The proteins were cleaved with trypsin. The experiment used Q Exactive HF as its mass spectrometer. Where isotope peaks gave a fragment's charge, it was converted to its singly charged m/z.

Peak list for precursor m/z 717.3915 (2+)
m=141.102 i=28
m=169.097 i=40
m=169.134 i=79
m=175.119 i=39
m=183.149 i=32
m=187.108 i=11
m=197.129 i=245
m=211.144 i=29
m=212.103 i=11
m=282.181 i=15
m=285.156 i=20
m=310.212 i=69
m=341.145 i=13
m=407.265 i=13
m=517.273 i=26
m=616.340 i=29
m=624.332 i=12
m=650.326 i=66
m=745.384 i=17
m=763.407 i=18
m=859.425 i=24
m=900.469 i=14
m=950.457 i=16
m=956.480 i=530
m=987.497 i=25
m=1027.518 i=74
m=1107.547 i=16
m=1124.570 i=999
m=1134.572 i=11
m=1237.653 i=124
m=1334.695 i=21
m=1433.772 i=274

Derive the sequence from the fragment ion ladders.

Neutral mass 1432.768 Da (precursor m/z 717.3915, 2+).

Stepping through the y ions from the C-terminus, beginning from water plus a proton (19.018):
y1 175.119: +156.101 = R
y? 517.273: +342.154 = a gap, left open
y? 616.340: +99.067 = V
y? 745.384: +129.044 = E
y? 859.425: +114.041 = N
y? 956.480: +97.055 = P
y? 1027.518: +71.038 = A
y? 1124.570: +97.052 = P
y? 1237.653: +113.083 = L/I
y? 1334.695: +97.042 = P
Gap between the last y ion and the whole peptide (MH+): 99.08 = V

We read the b series from the N-terminus, starting from a proton (1.007):
b2 197.129: +196.122 = possibly P + V (order not shown)
b3 310.212: +113.083 = L/I
b4 407.265: +97.053 = P

Result: VPLPAPNEV[342.154 Da]R, incomplete where a mass is shown. L stands for leucine or isoleucine, which have the same mass.

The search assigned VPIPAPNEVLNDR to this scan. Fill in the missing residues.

342.154 Da is LND, whose residues add up to 342.154.
Whole peptide: calculated 1432.767 Da, measured 1432.768.

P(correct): 99%
Ion assignments: y1 175.119 | y4 517.273 | y5 616.340 | y6 745.384 | y7 859.425 | y8 956.480 | y9 1027.518 | y10 1124.570 | y11 1237.653 | y12 1334.695 | b2 197.129 | b3 310.212 | b4 407.265 | y10-NH3 1107.547 | a2 169.134 | parent 1433.772 | PA-CO internal 141.102 | PA internal 169.097 | PI-CO internal 183.149 | PI internal 211.144 | PN internal 212.103 | IPA internal 282.181 | PNE internal 341.145